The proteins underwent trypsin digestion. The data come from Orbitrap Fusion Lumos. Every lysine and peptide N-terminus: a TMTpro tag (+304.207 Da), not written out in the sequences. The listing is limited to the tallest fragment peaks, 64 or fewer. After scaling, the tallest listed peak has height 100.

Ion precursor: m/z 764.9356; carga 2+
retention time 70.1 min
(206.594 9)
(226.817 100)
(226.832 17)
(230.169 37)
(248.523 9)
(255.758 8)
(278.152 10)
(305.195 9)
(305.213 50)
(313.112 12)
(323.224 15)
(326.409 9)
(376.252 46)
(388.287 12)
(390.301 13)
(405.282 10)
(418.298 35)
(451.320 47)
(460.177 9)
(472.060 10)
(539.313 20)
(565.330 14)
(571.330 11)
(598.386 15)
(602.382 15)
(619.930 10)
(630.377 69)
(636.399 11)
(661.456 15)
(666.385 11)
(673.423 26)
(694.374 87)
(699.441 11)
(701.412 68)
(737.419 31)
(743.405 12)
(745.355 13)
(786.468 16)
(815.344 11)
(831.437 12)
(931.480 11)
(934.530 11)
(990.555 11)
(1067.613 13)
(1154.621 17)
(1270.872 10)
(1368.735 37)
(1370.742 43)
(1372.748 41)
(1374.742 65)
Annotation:
| m/z | ion |
|---|---|
| 305.213 | whole tag |
| 376.252 | b1 |
| 451.320 | y1 |
| 539.313 | b2 |
| 598.386 | y2 |
| 699.441 | y3 |
| 743.405 | b4 |
| 786.468 | y4 |
| 931.480 | b6 |
| 990.555 | y6 |
Possible sequences:
1) AYGFSTFK: confident, 99%
PTMs: only the fixed ones; Molecular formula: C61[13C]14H111N11[15N]4O18; Theoretical neutral mass: 1527.8583 Da; Precursor error: -1.1 ppm; Bond coverage: 6 of 7; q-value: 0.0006; Observed mass: 1527.857 Da